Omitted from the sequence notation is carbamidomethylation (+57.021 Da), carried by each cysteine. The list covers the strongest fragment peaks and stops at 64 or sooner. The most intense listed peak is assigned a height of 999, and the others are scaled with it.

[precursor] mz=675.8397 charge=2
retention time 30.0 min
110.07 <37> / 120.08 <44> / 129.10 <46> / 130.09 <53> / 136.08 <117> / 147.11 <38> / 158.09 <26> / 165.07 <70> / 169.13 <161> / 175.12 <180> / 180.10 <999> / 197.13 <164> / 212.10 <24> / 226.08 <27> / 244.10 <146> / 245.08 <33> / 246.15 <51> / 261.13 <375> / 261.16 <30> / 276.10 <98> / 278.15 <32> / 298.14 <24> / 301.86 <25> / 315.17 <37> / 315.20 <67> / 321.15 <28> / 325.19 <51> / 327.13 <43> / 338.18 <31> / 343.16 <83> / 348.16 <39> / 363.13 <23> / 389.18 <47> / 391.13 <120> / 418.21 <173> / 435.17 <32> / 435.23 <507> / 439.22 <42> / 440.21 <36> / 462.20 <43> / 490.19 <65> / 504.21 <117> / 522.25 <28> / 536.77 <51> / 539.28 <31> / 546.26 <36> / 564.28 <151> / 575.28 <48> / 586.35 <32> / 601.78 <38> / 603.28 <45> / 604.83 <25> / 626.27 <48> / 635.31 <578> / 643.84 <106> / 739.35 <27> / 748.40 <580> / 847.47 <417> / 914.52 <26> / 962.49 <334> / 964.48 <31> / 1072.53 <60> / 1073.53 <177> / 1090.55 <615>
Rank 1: LM[Oxidation]QDVIAEPYR [very strong]
PTMs: oxidation on M2; Chemical formula: C59H95N15O19S; Precursor error: -0.1 ppm; Share of listed intensity explained: 70%; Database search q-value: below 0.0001; Order taken from the database: L1-M2
Peak assignments: 136.08 -> imm Y | 158.09 -> y1-NH3 | 175.12 -> y1 | 197.13 -> b2-CH4SO | 261.13 -> b2 | 276.10 -> internal-M[Oxidation]Q | 298.14 -> internal-AEP | 321.15 -> y2-NH3 | 325.19 -> b3-CH4SO | 338.18 -> y2 | 343.16 -> internal-QDV | 389.18 -> b3 | 391.13 -> internal-M[Oxidation]QD | 418.21 -> y3-NH3 | 435.23 -> y3 | 440.21 -> b4-CH4SO | 490.19 -> internal-M[Oxidation]QDV | 504.21 -> b4 | 536.77 -> y9-H2O 2+ | 539.28 -> b5-CH4SO | 546.26 -> y4-H2O | 564.28 -> y4 | 575.28 -> a5 | 603.28 -> b5 | 635.31 -> y5 | 643.84 -> precursor-CH4SO 2+ | 748.40 -> y6 | 847.47 -> y7 | 962.49 -> y8 | 1072.53 -> y9-H2O | 1073.53 -> y9-NH3 | 1090.55 -> y9

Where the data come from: Protease used: trypsin. Fragmentation by HCD; spectra measured on Q Exactive.